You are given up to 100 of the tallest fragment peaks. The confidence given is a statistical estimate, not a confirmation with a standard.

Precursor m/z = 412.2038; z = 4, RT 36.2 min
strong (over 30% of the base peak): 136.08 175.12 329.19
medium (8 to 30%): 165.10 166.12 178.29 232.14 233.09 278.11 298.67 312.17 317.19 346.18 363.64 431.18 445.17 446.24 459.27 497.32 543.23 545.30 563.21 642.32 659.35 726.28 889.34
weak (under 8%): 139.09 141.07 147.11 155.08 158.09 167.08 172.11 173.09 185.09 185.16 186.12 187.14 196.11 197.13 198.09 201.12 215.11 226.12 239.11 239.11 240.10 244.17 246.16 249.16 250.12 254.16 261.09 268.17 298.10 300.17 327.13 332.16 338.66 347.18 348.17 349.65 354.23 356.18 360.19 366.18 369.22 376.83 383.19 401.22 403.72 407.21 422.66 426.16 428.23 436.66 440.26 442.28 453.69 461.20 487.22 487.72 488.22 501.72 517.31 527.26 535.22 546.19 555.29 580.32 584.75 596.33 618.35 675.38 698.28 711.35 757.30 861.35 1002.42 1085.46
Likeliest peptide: C(cam)HQHYYITTLPGR
Confidence: high
Molecular formula: C73H108N22O20S | Calculated mass: 1644.7831 Da | Error: +1.8 ppm | Observed mass: 1644.786 Da
Peak annotations: imm(Y) at 136.08, PG internal at 155.08, y1-NH3 at 158.09, y3++ at 165.10, y1 at 175.12, y2-NH3 at 215.11, y2 at 232.14, LPG internal at 268.17, b2 at 298.10, y3-NH3 at 312.17, YY internal at 327.13, y3 at 329.19, b5++ at 363.64, b3 at 426.16, b6-NH3++ at 436.66, y4 at 442.28, b6++ at 445.17, b7++ at 501.72, a4 at 535.22, b8-H2O++ at 543.23, b4-NH3 at 546.19, b4 at 563.21, a5 at 698.28, b5 at 726.28, a6 at 861.35, b6 at 889.34, b7 at 1002.42, b8-H2O at 1085.46

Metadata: This sample is of Escherichia coli origin. The sample: run type: fraction series; strain: K12; material: affinity pull-down eluate from cell lysate; genotype: SPA-tagged rpoB; treatment: anti-FLAG pull-down, bait RpoB; extract: sulfo-SDA crosslinked tryptic peptides, peptide size exclusion fraction; fraction: SEC fraction 11. Digestion was done with trypsin. Data acquired on Orbitrap Fusion Lumos.